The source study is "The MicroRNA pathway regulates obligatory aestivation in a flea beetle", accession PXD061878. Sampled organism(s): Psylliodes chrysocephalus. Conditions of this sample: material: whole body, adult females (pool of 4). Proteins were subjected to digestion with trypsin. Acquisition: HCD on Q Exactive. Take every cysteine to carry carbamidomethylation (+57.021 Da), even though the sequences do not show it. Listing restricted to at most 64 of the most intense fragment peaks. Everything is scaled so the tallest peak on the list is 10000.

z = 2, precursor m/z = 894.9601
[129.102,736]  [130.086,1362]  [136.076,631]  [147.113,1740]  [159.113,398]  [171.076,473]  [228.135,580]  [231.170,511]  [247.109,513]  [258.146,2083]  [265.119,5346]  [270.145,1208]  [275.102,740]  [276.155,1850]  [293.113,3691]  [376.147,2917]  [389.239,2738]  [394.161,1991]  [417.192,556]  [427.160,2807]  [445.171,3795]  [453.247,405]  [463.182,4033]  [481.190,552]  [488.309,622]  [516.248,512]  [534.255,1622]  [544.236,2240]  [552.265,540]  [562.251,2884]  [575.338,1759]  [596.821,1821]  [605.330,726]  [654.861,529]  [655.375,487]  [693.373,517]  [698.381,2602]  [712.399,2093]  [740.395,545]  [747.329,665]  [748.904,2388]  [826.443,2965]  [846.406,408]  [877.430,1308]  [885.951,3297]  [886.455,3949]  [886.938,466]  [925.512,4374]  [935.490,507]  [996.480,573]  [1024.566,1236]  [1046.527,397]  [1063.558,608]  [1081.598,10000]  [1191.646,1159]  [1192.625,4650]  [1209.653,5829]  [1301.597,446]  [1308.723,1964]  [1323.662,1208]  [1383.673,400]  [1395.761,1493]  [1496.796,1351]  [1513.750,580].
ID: EYTSVQGVVNHSVLEK (near certain)
PTMs: none
Monoisotopic mass: 1787.9054 Da
Explained intensity: 81%
Bonds covered: 14 of 15
Protein match: D-3-phosphoglycerate dehydrogenase (PSYICH_LOCUS5887, A0A9P0CTQ6)
Taxon: Psylliodes chrysocephalus
Observed mass: 1787.906 Da
Order taken from the database: E1-Y2
Peak assignments: 147.113 y1, 276.155 y2, 389.239 y3, 488.309 y4, 575.338 y5, 712.399 y6, 826.443 y7, 925.512 y8, 1024.566 y9, 1081.598 y10, 1209.653 y11, 605.330 y11^2, 1308.723 y12, 654.861 y12^2, 1395.761 y13, 698.381 y13^2, 1496.796 y14, 748.904 y14^2, 293.113 b2, 394.161 b3, 481.190 b4, 1301.597 b12, 1513.750 b14, 129.102 y1-18, 130.086 y1-17, 258.146 y2-18, 1191.646 y11-18, 1192.625 y11-17, 596.821 y11-17^2, 740.395 y14-17^2, 275.102 b2-18, 376.147 b3-18, 463.182 b4-18, 562.251 b5-18, 747.329 b7-18, 846.406 b8-18, 1383.673 b13-17, 265.119 a2, 885.951 precursor-18^2, 886.455 precursor-17^2, 228.135 int VQ, 136.076 Imm-Y